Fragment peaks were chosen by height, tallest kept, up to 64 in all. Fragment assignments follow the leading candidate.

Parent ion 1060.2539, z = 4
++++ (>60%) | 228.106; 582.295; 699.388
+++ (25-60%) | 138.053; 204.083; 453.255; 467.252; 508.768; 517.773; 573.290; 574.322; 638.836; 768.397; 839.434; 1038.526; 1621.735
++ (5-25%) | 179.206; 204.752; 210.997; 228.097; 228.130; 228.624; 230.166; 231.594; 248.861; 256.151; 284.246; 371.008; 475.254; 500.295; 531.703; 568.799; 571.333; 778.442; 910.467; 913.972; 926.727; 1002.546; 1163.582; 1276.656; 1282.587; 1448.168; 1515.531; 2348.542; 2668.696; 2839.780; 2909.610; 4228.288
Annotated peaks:
228.13 GIG internal
230.17 cleaved tag
467.25 b7++
475.25 y4
500.30 b3
508.77 b8-H2O++
517.77 b8++
571.33 b4
573.29 b9-H2O++
574.32 y5
582.30 b9++
638.84 b10++
699.39 b5
768.40 y7
839.43 y8
910.47 y9
913.97 b16-H2O++
1038.53 y10
1163.58 b9
1276.66 b10
1282.59 y12
1621.74 y15
Peptide: [+229.1629]-QAAAQPHTEIPEGITAEEAGIGDTPNQEDQAAGHVTQAR
Confidence: 90%
PTMs: a TMT 6/10/11-plex tag on the N-terminus; Chemical formula: C174[13C]4H282N53[15N]O66; Calculated monoisotopic mass: 4237.0475 Da; Mass error: -14.4 ppm; Source protein: Isoform Tau-A of Microtubule-associated protein tau (Mapt, P10637-2); Measured neutral mass: 4236.986 Da

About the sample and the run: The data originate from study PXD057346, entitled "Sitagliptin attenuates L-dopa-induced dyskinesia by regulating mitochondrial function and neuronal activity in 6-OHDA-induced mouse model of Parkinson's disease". Source species: Mus musculus. Recorded for this sample: run type: fraction series; material: striatum; mixed conditions: vehicle + L-dopa and sitagliptin + L-dopa; fraction: fraction 09. Proteolysis: trypsin. MS2 spectra: HCD, acquired on Orbitrap Exploris 240.